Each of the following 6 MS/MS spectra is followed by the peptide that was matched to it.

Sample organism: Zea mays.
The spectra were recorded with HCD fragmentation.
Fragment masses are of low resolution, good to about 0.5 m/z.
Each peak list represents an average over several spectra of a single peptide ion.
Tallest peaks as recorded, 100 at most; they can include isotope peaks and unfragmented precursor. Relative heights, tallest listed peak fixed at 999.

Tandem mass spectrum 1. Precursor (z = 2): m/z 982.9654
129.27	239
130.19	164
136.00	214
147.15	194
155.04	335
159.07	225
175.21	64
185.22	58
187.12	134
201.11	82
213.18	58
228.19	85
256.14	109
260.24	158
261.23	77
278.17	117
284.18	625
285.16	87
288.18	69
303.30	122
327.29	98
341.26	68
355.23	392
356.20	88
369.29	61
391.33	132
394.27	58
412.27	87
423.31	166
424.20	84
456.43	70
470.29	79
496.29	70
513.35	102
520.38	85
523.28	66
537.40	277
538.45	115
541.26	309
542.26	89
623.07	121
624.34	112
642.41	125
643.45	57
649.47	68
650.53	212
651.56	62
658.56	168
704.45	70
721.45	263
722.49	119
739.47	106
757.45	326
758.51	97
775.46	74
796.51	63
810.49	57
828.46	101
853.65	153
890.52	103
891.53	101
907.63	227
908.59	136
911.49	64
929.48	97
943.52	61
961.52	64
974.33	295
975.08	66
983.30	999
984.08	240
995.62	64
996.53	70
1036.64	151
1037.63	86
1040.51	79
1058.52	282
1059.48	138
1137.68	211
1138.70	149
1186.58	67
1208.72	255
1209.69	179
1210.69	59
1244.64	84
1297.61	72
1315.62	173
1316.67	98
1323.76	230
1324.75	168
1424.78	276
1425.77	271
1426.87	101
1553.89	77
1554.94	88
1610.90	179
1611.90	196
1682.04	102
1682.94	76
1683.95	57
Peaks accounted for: 129.27 y1-H2O, 136.00 imm(Y), 147.15 y1, 155.04 b2, 159.07 imm(W), 256.14 a3, 260.24 y2, 284.18 b3, 327.29 a4, 355.23 b4, 356.20 b4 13C, 394.27 b5-H2O, 412.27 b5, 423.31 y3, 513.35 a6, 520.38 y4-NH3, 523.28 b6-H2O, 537.40 y4, 538.45 y4 13C, 541.26 b6, 542.26 b6 13C, 624.34 b7-H2O, 642.41 b7, 643.45 b7 13C, 650.53 y5, 651.56 y5 13C, 704.45 y6-NH3, 721.45 y6, 722.49 y6 13C, 739.47 b8-H2O, 757.45 b8, 758.51 b8 13C, 810.49 b9-H2O, 828.46 b9, 890.52 y7-NH3, 907.63 y7, 908.59 y7 13C, 911.49 b10-H2O, 929.48 b10, 974.33 precursor-H2O++, 1036.64 y8, 1037.63 y8 13C, 1040.51 b11-H2O, 1058.52 b11, 1059.48 b11 13C, 1137.68 y9, 1138.70 y9 13C, 1208.72 y10, 1209.69 y10 13C, 1244.64 b12, 1297.61 b13-H2O, 1315.62 b13, 1316.67 b13 13C, 1323.76 y11, 1324.75 y11 13C, 1424.78 y12, 1425.77 y12 13C, 1553.89 y13, 1554.94 y13 13C, 1610.90 y14, 1611.90 y14 13C, 1682.04 y15, 1682.94 y15 13C
Assignment: PGEAGETDATEWALNYIK - 0.99
PTMs: none | Residues whose order the peaks leave open: P1-G2

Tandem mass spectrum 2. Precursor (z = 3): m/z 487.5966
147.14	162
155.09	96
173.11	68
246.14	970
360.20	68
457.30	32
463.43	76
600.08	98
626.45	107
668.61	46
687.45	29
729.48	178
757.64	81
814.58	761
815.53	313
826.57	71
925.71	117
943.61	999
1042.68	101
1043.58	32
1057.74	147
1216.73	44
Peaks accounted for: 147.14 y1, 463.43 y8-H2O++, 600.08 y10-H2O++, 626.45 y5-H2O, 757.64 y6, 814.58 y7, 815.53 y7 13C, 943.61 y8, 1216.73 y10
Assignment: MIC[Carbamidomethyl]LEGLRPPFK - 0.90
PTMs: carbamidomethylation on C3 | Residues whose order the peaks leave open: M1-I2, C3-L4, L7-F11

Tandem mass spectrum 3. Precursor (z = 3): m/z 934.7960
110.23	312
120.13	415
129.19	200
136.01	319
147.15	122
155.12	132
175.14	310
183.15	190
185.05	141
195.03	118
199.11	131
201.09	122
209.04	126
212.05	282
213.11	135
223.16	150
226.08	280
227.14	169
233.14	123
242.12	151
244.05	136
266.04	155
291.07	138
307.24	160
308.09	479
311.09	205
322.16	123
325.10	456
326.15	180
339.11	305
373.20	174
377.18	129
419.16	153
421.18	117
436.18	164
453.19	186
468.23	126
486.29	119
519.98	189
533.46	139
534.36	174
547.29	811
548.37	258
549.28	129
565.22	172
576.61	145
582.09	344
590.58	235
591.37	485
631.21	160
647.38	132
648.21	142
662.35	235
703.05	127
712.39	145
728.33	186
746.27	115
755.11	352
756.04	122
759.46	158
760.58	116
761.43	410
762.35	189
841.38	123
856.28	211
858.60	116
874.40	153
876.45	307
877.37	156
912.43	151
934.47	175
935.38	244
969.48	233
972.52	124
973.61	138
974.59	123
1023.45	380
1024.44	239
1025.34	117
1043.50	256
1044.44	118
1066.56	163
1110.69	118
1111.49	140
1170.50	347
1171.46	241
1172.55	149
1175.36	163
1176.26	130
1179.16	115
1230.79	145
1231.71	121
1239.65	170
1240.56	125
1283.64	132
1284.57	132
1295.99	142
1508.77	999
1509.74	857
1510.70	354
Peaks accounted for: 110.23 imm(H), 120.13 imm(F), 136.01 imm(Y), 175.14 y1, 195.03 b2-NH3, 212.05 b2, 325.10 b3, 377.18 y3, 436.18 b4-NH3, 453.19 b4, 547.29 y5, 548.37 y5 13C, 565.22 b5-NH3, 591.37 b10++, 662.35 y6, 728.33 b6-NH3, 755.11 y14++, 761.43 y7, 762.35 y7 13C, 874.40 b7, 876.45 y8, 877.37 y8 13C, 1023.45 y9, 1024.44 y9 13C, 1111.49 y20++, 1170.50 y10, 1171.46 y10 13C, 1239.65 y22++, 1283.64 y11, 1284.57 y11 13C, 1508.77 y14, 1509.74 y14 13C
Assignment: NPLQEYQ[Deamidated]VAHIPGALFFDVDGISDR - 0.90; NPLQ[Deamidated]EYQVAHIPGALFFDVDGISDR - 0.05
The doubt is over which residue is modified.
PTMs: deamidation on Q7 | Residues whose order the peaks leave open: N1-P2, Y6-Q7, V8-H10, P12-A14, G21-I22, S23-D24

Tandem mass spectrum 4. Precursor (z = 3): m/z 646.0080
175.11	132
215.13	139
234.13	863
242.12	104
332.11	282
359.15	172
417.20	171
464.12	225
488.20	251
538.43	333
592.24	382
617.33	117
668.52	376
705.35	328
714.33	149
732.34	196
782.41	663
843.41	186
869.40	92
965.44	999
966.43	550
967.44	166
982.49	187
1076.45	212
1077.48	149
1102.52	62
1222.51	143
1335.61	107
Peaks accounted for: 175.11 y3++, 234.13 y2, 242.12 a3, 332.11 y3-NH3, 417.20 b4, 464.12 y4, 488.20 b5, 538.43 y9-H2O++, 592.24 y5, 668.52 y11++, 705.35 y6, 714.33 b7, 843.41 b8, 965.44 y8, 966.43 y8 13C, 1076.45 y9-NH3, 1077.48 y9-NH3 13C, 1222.51 y10, 1335.61 y11
Assignment: LGVM[Oxidation]ALLEQPYIKDDSK - 0.99
PTMs: oxidation on M4 | Residues whose order the peaks leave open: L1-M4, P10-Y11, S16-K17

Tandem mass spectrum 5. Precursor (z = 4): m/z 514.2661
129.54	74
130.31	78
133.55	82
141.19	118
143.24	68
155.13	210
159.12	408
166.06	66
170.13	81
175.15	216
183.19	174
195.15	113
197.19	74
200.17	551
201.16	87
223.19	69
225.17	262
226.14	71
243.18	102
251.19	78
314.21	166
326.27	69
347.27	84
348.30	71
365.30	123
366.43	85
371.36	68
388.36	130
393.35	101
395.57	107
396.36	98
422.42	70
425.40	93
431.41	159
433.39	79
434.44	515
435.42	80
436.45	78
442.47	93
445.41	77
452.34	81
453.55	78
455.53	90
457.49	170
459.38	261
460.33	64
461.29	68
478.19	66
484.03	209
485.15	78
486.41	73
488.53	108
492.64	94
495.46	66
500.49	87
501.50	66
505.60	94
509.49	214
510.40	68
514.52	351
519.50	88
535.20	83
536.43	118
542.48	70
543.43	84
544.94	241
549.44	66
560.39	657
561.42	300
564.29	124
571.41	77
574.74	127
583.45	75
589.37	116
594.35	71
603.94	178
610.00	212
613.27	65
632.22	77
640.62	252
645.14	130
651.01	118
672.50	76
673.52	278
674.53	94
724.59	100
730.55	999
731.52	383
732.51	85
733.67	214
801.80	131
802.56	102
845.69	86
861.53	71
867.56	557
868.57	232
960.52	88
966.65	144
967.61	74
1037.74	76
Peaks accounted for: 159.12 imm(W), 175.15 y1, 183.19 b3++, 200.17 a2, 347.27 b3-H2O, 365.30 b3, 371.36 y3-NH3, 388.36 y3, 434.44 y8++, 445.41 b7++, 452.34 b4, 459.38 y4, 460.33 y4 13C, 484.03 y9++, 509.49 b8++, 519.50 y10++, 542.48 y5-H2O, 544.94 b9++, 560.39 y5, 561.42 y5 13C, 571.41 b5-H2O, 583.45 y11++, 589.37 b5, 640.62 y12++, 673.52 y6, 674.53 y6 13C, 730.55 y7, 731.52 y7 13C, 733.67 y13++, 845.69 y15++, 861.53 a7, 867.56 y8, 868.57 y8 13C, 966.65 y9, 967.61 y9 13C, 1037.74 y10
Assignment: NIHSHWNQAVHGLTANVR - 0.99
PTMs: none | Residues whose order the peaks leave open: N1-H3, N16-V17

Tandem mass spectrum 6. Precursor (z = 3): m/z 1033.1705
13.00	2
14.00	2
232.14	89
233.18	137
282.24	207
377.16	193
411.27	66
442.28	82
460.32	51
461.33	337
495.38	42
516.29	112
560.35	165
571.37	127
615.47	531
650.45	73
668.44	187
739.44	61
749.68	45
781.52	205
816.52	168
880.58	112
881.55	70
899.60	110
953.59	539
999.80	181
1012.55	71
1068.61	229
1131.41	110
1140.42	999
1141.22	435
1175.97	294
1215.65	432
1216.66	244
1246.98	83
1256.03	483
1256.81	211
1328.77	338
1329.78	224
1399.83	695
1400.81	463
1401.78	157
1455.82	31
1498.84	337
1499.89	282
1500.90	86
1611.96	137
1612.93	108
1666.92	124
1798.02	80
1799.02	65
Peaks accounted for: 233.18 a2, 461.33 a4, 560.35 a5, 571.37 b5-NH3, 816.52 y7, 899.60 y16++, 953.59 y8, 999.80 y18++, 1012.55 b9-NH3, 1068.61 y9, 1131.41 y21-H2O++, 1140.42 y21++, 1175.97 y22++, 1215.65 y10, 1216.66 y10 13C, 1246.98 y23-H2O++, 1256.03 y23++, 1328.77 y11, 1329.78 y11 13C, 1399.83 y12, 1400.81 y12 13C, 1498.84 y13, 1499.89 y13 13C, 1611.96 y14, 1612.93 y14 13C, 1798.02 y16, 1799.02 y16 13C
Assignment: MEDLVC[Carbamidomethyl]APLAAEDALVALFDHSDPTLQR - 0.90
PTMs: carbamidomethylation on C6 | Residues whose order the peaks leave open: M1-V5, P8-A10, A11-E12, D13-A14, S22-R28